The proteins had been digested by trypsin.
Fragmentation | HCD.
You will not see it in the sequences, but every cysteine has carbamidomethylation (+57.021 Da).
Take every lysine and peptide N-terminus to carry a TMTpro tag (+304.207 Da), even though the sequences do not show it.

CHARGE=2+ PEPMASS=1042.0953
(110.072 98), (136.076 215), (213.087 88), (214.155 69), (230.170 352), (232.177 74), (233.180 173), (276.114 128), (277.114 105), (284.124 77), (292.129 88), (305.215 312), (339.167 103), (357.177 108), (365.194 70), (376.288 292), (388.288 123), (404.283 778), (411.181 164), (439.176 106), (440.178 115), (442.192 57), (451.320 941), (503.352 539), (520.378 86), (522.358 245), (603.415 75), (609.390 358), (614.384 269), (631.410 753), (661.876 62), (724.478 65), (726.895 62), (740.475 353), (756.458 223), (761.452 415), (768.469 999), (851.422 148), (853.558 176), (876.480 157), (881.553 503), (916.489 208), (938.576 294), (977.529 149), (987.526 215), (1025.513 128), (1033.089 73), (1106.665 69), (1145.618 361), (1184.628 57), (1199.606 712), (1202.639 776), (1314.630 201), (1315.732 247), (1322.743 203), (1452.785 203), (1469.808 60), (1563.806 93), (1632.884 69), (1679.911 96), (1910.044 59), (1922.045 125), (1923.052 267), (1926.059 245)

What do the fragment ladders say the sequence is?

The neutral mass is 2082.176 Da for the 2+ precursor at m/z 1042.0953.

The y series goes from the C-terminus, and its starting value is water plus a proton (19.018):
y1 451.320: +432.302 = K(+304.21)
y2 614.384: +163.064 = Y
y3 761.452: +147.068 = F
y4 876.480: +115.028 = D
y5 977.529: +101.049 = T
y7 1145.618: +168.089 = tentatively A + P, order unknown
y8 1202.639: +57.021 = G
y9 1315.732: +113.093 = L/I
y10 1452.785: +137.053 = H
y12 1679.911: +227.126 = tentatively A + R, or L/I + N, or Q + V, order unknown
Subtracting the last y ion from MH+: 403.27 = V with the terminal +304.21

b series, N-terminal residue first, counted from a proton (1.007):
b1 404.283: +403.276 = V with the terminal +304.21
b2 503.352: +99.069 = V
b3 631.410: +128.058 = Q
b4 768.469: +137.059 = H
b5 881.553: +113.084 = L/I
b6 938.576: +57.023 = G
b8 1106.665: +168.089 = tentatively A + P, order unknown
b10 1322.743: +216.078 = tentatively D + T, or E + S, order unknown
b11 1469.808: +147.065 = F
b12 1632.884: +163.076 = Y
Last b ion to whole peptide (MH+, less water): 432.29 = K(+304.21)

These steps get as far as VVQHLG(168.089 Da)TDFYK, leaving the gaps open. L is written for L/I.

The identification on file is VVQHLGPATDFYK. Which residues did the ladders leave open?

Gap 168.089 -> PA (168.090)
The whole peptide comes to 2082.176 Da, against 2082.176 measured.

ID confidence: 99%
What each peak is: 768.469 (b4), 451.320 (y1), 404.283 (b1), 1202.639 (y8), 631.410 (b3), 503.352 (b2), 881.553 (b5), 761.452 (y3), 1145.618 (y7), 740.475 (a4), 305.215 (whole tag), 938.576 (b6), 376.288 (a1), 614.384 (y2), 1315.732 (y9), 136.076 (imm(Y)), 1322.743 (b10), 1452.785 (y10), 853.558 (a5), 876.480 (y4), 977.529 (y5), 110.072 (imm(H)), 1679.911 (y12), 1563.806 (y11-NH3), 603.415 (a3), 1033.089 (prec-H2O²⁺), 365.194 (int(VQH)), 1106.665 (b8), 1632.884 (b12), 661.876 (b10²⁺), 726.895 (y10²⁺), 1469.808 (b11), 1184.628 (y8-H2O)